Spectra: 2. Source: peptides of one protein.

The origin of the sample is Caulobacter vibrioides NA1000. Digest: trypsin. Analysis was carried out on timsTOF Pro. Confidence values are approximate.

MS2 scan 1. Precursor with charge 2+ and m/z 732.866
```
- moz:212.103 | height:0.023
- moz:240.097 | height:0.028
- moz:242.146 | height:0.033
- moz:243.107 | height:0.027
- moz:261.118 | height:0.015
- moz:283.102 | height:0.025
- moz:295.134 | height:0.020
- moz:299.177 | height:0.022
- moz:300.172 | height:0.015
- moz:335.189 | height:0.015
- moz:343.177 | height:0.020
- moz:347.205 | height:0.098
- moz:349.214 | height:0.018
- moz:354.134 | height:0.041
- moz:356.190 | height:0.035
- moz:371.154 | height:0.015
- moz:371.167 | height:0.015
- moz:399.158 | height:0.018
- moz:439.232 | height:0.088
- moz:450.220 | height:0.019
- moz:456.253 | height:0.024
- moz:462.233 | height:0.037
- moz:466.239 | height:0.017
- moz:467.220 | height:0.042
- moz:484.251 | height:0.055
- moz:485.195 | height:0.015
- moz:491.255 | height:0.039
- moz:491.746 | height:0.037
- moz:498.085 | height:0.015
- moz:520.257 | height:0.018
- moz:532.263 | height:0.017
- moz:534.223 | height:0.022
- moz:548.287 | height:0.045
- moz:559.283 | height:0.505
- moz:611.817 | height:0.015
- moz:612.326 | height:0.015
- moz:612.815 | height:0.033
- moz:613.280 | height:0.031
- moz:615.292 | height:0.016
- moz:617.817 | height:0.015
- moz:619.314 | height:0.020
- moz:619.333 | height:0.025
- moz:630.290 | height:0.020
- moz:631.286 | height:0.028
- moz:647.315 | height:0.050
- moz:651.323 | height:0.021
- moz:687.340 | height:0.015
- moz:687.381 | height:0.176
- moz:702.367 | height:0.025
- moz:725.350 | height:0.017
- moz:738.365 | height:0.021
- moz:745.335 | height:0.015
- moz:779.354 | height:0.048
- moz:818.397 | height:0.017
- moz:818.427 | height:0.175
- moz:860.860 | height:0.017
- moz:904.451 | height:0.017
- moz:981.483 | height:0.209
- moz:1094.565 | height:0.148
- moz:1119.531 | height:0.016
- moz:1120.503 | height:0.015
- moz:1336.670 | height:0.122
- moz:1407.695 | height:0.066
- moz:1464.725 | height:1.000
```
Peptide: GAGGQLYMKPDTAR
Conf.: near certain, 99%
Lower-ranked matches: none
Explained peaks:
```
- moz:212.103 | height:0.023 | label:?
- moz:240.097 | height:0.028 | label:?
- moz:242.146 | height:0.033 | label:?
- moz:243.107 | height:0.027 | label:b4
- moz:261.118 | height:0.015 | label:?
- moz:283.102 | height:0.025 | label:?
- moz:295.134 | height:0.020 | label:?
- moz:299.177 | height:0.022 | label:?
- moz:300.172 | height:0.015 | label:?
- moz:335.189 | height:0.015 | label:?
- moz:343.177 | height:0.020 | label:?
- moz:347.205 | height:0.098 | label:y3
- moz:349.214 | height:0.018 | label:?
- moz:354.134 | height:0.041 | label:?
- moz:356.190 | height:0.035 | label:?
- moz:371.154 | height:0.015 | label:?
- moz:371.167 | height:0.015 | label:b5
- moz:399.158 | height:0.018 | label:?
- moz:439.232 | height:0.088 | label:?
- moz:450.220 | height:0.019 | label:?
- moz:456.253 | height:0.024 | label:a6
- moz:462.233 | height:0.037 | label:y4
- moz:466.239 | height:0.017 | label:b6-H2O
- moz:467.220 | height:0.042 | label:b6-NH3
- moz:484.251 | height:0.055 | label:b6
- moz:485.195 | height:0.015 | label:?
- moz:491.255 | height:0.039 | label:?
- moz:491.746 | height:0.037 | label:?
- moz:498.085 | height:0.015 | label:?
- moz:520.257 | height:0.018 | label:internal YMKP
- moz:532.263 | height:0.017 | label:?
- moz:534.223 | height:0.022 | label:?
- moz:548.287 | height:0.045 | label:?
- moz:559.283 | height:0.505 | label:y5
- moz:611.817 | height:0.015 | label:y10(2+)
- moz:612.326 | height:0.015 | label:?
- moz:612.815 | height:0.033 | label:?
- moz:613.280 | height:0.031 | label:?
- moz:615.292 | height:0.016 | label:?
- moz:617.817 | height:0.015 | label:?
- moz:619.314 | height:0.020 | label:?
- moz:619.333 | height:0.025 | label:?
- moz:630.290 | height:0.020 | label:b7-NH3
- moz:631.286 | height:0.028 | label:?
- moz:647.315 | height:0.050 | label:b7
- moz:651.323 | height:0.021 | label:?
- moz:687.340 | height:0.015 | label:?
- moz:687.381 | height:0.176 | label:y6
- moz:702.367 | height:0.025 | label:?
- moz:725.350 | height:0.017 | label:?
- moz:738.365 | height:0.021 | label:?
- moz:745.335 | height:0.015 | label:?
- moz:779.354 | height:0.048 | label:?
- moz:818.397 | height:0.017 | label:?
- moz:818.427 | height:0.175 | label:y7
- moz:860.860 | height:0.017 | label:?
- moz:904.451 | height:0.017 | label:?
- moz:981.483 | height:0.209 | label:y8
- moz:1094.565 | height:0.148 | label:y9
- moz:1119.531 | height:0.016 | label:?
- moz:1120.503 | height:0.015 | label:?
- moz:1336.670 | height:0.122 | label:y12
- moz:1407.695 | height:0.066 | label:y13
- moz:1464.725 | height:1.000 | label:parent
```

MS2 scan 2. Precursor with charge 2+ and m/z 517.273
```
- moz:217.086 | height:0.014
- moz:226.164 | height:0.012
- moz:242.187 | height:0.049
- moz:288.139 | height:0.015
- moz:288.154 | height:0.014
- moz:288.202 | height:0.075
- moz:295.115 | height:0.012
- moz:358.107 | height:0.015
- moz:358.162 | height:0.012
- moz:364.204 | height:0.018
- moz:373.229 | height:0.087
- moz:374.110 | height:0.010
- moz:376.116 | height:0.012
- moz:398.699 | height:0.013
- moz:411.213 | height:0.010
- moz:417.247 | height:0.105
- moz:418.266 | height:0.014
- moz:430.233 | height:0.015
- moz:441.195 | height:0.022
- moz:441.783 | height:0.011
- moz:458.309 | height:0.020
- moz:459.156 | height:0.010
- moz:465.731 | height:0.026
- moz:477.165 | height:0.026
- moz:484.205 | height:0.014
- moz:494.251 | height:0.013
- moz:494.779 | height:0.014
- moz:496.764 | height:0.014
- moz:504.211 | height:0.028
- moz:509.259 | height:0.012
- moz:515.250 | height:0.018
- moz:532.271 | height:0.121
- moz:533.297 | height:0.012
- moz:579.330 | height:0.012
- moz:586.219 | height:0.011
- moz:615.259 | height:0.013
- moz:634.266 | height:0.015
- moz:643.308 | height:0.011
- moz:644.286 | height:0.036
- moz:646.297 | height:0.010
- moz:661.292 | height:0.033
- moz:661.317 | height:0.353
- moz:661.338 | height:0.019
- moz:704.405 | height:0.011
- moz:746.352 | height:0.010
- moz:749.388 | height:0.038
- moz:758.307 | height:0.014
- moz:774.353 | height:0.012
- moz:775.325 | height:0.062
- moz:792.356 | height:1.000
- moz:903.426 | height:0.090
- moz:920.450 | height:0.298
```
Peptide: LKMEDELR
Conf.: near certain, 99%
Lower-ranked matches: none
Explained peaks:
```
- moz:217.086 | height:0.014 | label:?
- moz:226.164 | height:0.012 | label:?
- moz:242.187 | height:0.049 | label:b2
- moz:288.139 | height:0.015 | label:?
- moz:288.154 | height:0.014 | label:?
- moz:288.202 | height:0.075 | label:y2
- moz:295.115 | height:0.012 | label:?
- moz:358.107 | height:0.015 | label:internal MED-H2O
- moz:358.162 | height:0.012 | label:internal DEL
- moz:364.204 | height:0.018 | label:?
- moz:373.229 | height:0.087 | label:b3
- moz:374.110 | height:0.010 | label:?
- moz:376.116 | height:0.012 | label:internal MED
- moz:398.699 | height:0.013 | label:?
- moz:411.213 | height:0.010 | label:?
- moz:417.247 | height:0.105 | label:y3
- moz:418.266 | height:0.014 | label:?
- moz:430.233 | height:0.015 | label:?
- moz:441.195 | height:0.022 | label:?
- moz:441.783 | height:0.011 | label:?
- moz:458.309 | height:0.020 | label:?
- moz:459.156 | height:0.010 | label:?
- moz:465.731 | height:0.026 | label:?
- moz:477.165 | height:0.026 | label:?
- moz:484.205 | height:0.014 | label:?
- moz:494.251 | height:0.013 | label:?
- moz:494.779 | height:0.014 | label:?
- moz:496.764 | height:0.014 | label:?
- moz:504.211 | height:0.028 | label:internal KMED
- moz:509.259 | height:0.012 | label:?
- moz:515.250 | height:0.018 | label:y4-NH3
- moz:532.271 | height:0.121 | label:y4
- moz:533.297 | height:0.012 | label:?
- moz:579.330 | height:0.012 | label:?
- moz:586.219 | height:0.011 | label:?
- moz:615.259 | height:0.013 | label:?
- moz:634.266 | height:0.015 | label:?
- moz:643.308 | height:0.011 | label:y5-H2O
- moz:644.286 | height:0.036 | label:y5-NH3
- moz:646.297 | height:0.010 | label:?
- moz:661.292 | height:0.033 | label:?
- moz:661.317 | height:0.353 | label:y5
- moz:661.338 | height:0.019 | label:?
- moz:704.405 | height:0.011 | label:?
- moz:746.352 | height:0.010 | label:?
- moz:749.388 | height:0.038 | label:?
- moz:758.307 | height:0.014 | label:?
- moz:774.353 | height:0.012 | label:y6-H2O
- moz:775.325 | height:0.062 | label:y6-NH3
- moz:792.356 | height:1.000 | label:y6
- moz:903.426 | height:0.090 | label:y7-NH3
- moz:920.450 | height:0.298 | label:y7
```

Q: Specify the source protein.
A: Chaperone protein ClpB (clpB, Q9A9T4).

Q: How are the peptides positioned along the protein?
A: GAGGQLYMKPDTAR (76-89), LKMEDELR (558-565).

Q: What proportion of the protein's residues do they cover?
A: Coverage: 22 of 859 residues, 3%.